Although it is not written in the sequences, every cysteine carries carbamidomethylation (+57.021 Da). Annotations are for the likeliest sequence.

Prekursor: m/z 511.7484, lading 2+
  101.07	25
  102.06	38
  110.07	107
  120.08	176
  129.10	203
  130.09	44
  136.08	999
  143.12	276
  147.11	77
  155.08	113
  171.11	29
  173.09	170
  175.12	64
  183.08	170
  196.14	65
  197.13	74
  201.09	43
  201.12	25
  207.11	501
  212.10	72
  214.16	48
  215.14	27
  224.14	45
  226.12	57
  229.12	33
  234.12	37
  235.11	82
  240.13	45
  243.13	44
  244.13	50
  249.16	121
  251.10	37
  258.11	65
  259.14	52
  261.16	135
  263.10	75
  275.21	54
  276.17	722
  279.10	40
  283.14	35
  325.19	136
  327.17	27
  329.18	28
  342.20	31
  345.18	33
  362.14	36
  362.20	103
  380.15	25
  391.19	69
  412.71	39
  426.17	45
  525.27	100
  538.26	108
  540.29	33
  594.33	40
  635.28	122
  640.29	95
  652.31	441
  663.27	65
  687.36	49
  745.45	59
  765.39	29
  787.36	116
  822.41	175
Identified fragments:
102.06: a1+
120.08: F immonium
173.09: a2+
175.12: y1+
183.08: b2-H2O+
201.09: b2+
258.11: b3+
259.14: y2-NH3+
276.17: y2+
391.19: y3+
538.26: y4+
635.28: y5-NH3+
652.31: y5+
765.39: y6+
822.41: y7+
Proposed sequence: EAGINFDTR - firm
Modifications: none | Elemental formula: C43H67N13O16 | Monoisotopic mass: 1021.4829 Da | Precursor error: -0.6 ppm | Protein: Small ribosomal subunit protein uS13 (rpsM, Q8RE41) | Protein positions: 36-44 | Precursor neutral mass: 1021.482 Da | Residues whose order the peaks leave open: E1-A2
Looks chimeric with: AYFDYTNK/2 at m/z 511.24, with y1+ 147.11, b2+ 235.11, y2+ 261.16, y3+ 362.20, y4+ 525.27, y5+ 640.29, y6+ 787.36

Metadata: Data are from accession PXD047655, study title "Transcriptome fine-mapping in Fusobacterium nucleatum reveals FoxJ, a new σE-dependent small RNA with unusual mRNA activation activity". Organism of origin: Fusobacterium nucleatum subsp. nucleatum ATCC 23726. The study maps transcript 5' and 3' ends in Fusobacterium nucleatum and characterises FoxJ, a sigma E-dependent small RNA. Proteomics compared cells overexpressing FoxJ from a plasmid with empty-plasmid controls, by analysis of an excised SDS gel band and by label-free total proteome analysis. Sample details: strain: ATCC 23726; material: cells; genome: NZ_CP028109.1. enzyme=trypsin. How were the spectra acquired? On Orbitrap Fusion, using HCD.